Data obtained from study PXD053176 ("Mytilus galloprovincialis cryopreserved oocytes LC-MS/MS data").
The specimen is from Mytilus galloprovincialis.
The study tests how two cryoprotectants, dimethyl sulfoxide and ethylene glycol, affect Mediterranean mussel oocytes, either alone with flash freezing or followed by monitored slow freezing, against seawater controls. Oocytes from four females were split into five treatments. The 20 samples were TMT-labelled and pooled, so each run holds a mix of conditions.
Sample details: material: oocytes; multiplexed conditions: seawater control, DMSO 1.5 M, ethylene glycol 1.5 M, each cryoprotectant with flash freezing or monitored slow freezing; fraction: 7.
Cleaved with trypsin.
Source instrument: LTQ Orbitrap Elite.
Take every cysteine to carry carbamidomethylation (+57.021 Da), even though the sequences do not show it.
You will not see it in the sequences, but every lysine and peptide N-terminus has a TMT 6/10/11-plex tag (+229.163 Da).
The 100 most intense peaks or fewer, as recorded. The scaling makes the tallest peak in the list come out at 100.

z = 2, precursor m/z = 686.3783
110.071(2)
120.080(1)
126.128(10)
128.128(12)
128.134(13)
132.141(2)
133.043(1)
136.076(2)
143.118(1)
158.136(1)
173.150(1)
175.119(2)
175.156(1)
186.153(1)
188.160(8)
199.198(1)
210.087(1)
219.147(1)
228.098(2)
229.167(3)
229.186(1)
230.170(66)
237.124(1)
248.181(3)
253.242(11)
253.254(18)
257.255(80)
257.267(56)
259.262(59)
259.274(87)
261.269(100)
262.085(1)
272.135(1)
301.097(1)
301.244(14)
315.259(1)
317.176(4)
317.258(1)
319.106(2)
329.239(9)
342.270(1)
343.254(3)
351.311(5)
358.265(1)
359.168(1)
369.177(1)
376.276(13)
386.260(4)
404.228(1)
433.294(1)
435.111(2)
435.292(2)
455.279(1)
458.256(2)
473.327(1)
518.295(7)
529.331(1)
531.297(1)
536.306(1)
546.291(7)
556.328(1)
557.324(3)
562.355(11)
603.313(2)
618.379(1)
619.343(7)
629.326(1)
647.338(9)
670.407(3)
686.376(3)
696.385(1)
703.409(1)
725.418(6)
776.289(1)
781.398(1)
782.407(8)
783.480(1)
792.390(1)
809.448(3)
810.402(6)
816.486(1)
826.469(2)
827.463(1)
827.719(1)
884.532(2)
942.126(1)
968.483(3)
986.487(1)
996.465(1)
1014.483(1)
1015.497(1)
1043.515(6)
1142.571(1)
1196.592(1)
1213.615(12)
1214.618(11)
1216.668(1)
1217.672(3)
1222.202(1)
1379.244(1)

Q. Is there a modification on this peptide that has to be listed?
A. Modifications to report: none.

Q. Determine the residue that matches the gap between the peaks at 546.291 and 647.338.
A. Gap of 101.047 observed, consistent with residue mass 101.048 for threonine (T).

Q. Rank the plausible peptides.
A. VGCTYWK
Match confidence: high

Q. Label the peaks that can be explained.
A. reporter = 126.128 | reporter = 128.128 | reporter = 128.134 | imm(C(cam)) = 133.043 | imm(Y) = 136.076 | intact tag = 230.170 | a1 = 301.244 | b1 = 329.239 | a2 = 358.265 | y1 = 376.276 | b2 = 386.260 | a3 = 518.295 | b3 = 546.291 | y2 = 562.355 | a4 = 619.343 | b4-H2O = 629.326 | b4 = 647.338 | precursor²⁺ = 686.376 | y3 = 725.418 | a5 = 782.407 | b5-H2O = 792.390 | b5 = 810.402 | y4 = 826.469 | y5-H2O = 968.483 | y6 = 1043.515

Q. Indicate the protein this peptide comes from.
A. Carbohydrate sulfotransferase (MGAL_10B028926, A0A8B6FW32), residues 130 to 136 (not unique: other genes encoding it, 1).

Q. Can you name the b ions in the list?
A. b1, b2, b3, b4 and b5.